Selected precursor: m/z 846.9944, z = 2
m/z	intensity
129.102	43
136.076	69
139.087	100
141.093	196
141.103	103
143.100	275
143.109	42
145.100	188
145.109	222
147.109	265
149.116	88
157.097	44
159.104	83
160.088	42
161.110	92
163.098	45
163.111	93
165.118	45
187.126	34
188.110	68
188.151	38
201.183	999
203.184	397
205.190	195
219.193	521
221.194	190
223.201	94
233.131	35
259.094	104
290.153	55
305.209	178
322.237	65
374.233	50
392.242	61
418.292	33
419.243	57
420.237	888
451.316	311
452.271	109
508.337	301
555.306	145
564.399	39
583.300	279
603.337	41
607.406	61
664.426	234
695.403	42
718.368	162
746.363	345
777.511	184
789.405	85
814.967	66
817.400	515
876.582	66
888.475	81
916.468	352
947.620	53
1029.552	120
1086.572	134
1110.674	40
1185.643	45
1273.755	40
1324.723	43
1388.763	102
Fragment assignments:
| m/z | ion |
|---|---|
| 451.316 | y1 |
| 508.337 | y2 |
| 607.406 | y3 |
| 664.426 | y4 |
| 777.511 | y5 |
| 876.582 | y6 |
| 947.620 | y7 |
| 1110.674 | y8 |
| 420.237 | b1 |
| 583.300 | b2 |
| 746.363 | b3 |
| 817.400 | b4 |
| 916.468 | b5 |
| 1029.552 | b6 |
| 1086.572 | b7 |
| 1185.643 | b8 |
| 392.242 | a1 |
| 555.306 | a2 |
| 718.368 | a3 |
| 789.405 | a4 |
| 888.475 | a5 |
| 129.102 | int GV-CO |
| 157.097 | int GV |
| 136.076 | imm(Y) |
| 305.209 | cleaved tag |
Potential peptides:
1. [+304.2054]-DYYAVLGVGK[+304.2054]	99%
PTMs: an iTRAQ 8-plex tag on the N-terminus and an iTRAQ 8-plex tag on K10
Precursor mass error: +2.0 ppm
Share of listed intensity explained: 48%
Cleavages seen: 9 of 9
Protein match: Heat shock protein 40 (dnaJ, B0JXG3)
Residues: 8-17
Species: Microcystis aeruginosa
Neutral mass: 1691.974 Da

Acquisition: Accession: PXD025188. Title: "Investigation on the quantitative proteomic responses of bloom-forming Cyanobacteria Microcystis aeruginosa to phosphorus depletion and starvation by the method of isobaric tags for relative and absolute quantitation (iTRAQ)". The specimen is from Microcystis aeruginosa. Sample details: strain: FACHB-905; material: cells; medium: BG-11 with varied phosphorus; time: 7 days; mixed conditions: phosphorus 5.4 mg/L (2 replicates), 0.054 mg/L (3 replicates), 0 mg/L (3 replicates); fraction: SCX fraction 6. Proteins were digested with trypsin. Fragment spectra were generated by HCD and measured on Q Exactive HF.